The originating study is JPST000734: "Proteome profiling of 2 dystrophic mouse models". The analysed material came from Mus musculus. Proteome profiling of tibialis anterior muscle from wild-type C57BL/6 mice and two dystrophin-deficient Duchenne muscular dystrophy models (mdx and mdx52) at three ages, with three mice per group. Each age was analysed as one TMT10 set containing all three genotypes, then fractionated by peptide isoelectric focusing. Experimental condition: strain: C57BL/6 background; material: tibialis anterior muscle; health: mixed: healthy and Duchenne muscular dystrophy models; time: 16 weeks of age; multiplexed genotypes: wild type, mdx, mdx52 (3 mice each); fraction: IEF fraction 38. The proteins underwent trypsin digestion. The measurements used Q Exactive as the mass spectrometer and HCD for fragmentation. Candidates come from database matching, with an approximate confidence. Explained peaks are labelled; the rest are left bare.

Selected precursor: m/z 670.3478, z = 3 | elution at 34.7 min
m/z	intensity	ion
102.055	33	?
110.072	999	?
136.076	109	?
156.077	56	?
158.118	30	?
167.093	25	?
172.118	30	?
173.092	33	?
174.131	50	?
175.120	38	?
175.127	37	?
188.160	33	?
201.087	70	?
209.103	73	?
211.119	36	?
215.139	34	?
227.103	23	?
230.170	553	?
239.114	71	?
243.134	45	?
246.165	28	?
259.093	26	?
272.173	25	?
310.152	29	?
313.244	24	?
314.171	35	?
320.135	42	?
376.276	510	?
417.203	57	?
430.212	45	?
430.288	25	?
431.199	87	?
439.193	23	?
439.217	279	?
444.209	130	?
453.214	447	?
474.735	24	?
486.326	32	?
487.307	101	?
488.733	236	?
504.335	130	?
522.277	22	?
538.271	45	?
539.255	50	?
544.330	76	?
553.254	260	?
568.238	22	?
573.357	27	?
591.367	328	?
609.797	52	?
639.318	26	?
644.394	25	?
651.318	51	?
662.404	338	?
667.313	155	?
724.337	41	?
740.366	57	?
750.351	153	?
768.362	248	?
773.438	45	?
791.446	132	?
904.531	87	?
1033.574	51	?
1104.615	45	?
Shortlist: no confident match
Measured neutral mass: 2008.022 Da